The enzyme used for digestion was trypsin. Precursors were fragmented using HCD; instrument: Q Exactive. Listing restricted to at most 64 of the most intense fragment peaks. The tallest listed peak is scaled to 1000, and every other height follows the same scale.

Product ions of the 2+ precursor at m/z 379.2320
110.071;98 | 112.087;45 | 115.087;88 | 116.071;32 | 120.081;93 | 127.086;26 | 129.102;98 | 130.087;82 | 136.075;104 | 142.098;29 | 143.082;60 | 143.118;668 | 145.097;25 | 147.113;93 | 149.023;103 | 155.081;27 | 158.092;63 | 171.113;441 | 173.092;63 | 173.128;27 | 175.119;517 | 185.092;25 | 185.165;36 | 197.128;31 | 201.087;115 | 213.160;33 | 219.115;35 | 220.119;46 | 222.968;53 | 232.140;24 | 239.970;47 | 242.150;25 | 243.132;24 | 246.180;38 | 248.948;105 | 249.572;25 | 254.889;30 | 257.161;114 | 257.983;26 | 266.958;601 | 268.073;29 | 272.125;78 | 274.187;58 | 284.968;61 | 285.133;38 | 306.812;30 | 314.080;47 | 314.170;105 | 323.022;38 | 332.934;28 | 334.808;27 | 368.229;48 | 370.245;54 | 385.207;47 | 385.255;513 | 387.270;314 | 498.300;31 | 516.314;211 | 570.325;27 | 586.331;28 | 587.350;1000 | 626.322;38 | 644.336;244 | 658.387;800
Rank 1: VAAELVR
Confidence in the match: 99%
Modified residues: none | Molecular formula: C33H60N10O10 | Calculated mass: 756.4494 Da | Intensity explained: 62% | Observed mass: 756.449 Da | Order taken from the database: none
Interpreted peaks:
110.071;98 ? | 112.087;45 immonium R-NH3 | 115.087;88 internal AA-CO | 116.071;32 ? | 120.081;93 ? | 127.086;26 ? | 129.102;98 ? | 130.087;82 ? | 136.075;104 ? | 142.098;29 ? | 143.082;60 internal AA | 143.118;668 a2 | 145.097;25 ? | 147.113;93 ? | 149.023;103 ? | 155.081;27 ? | 158.092;63 y1-NH3 | 171.113;441 b2 | 173.092;63 internal AE-CO | 173.128;27 ? | 175.119;517 y1 | 185.092;25 ? | 185.165;36 internal LV-CO | 197.128;31 ? | 201.087;115 internal AE | 213.160;33 internal LV | 219.115;35 ? | 220.119;46 ? | 222.968;53 ? | 232.140;24 ? | 239.970;47 ? | 242.150;25 b3 | 243.132;24 internal EL | 246.180;38 ? | 248.948;105 ? | 249.572;25 ? | 254.889;30 ? | 257.161;114 y2-NH3 | 257.983;26 ? | 266.958;601 ? | 268.073;29 ? | 272.125;78 internal AAE | 274.187;58 y2 | 284.968;61 ? | 285.133;38 ? | 306.812;30 ? | 314.080;47 ? | 314.170;105 internal AEL | 323.022;38 ? | 332.934;28 ? | 334.808;27 ? | 368.229;48 ? | 370.245;54 y3-NH3 | 385.207;47 internal AAEL | 385.255;513 ? | 387.270;314 y3 | 498.300;31 y4-H2O | 516.314;211 y4 | 570.325;27 y5-NH3 | 586.331;28 ? | 587.350;1000 y5 | 626.322;38 ? | 644.336;244 ? | 658.387;800 y6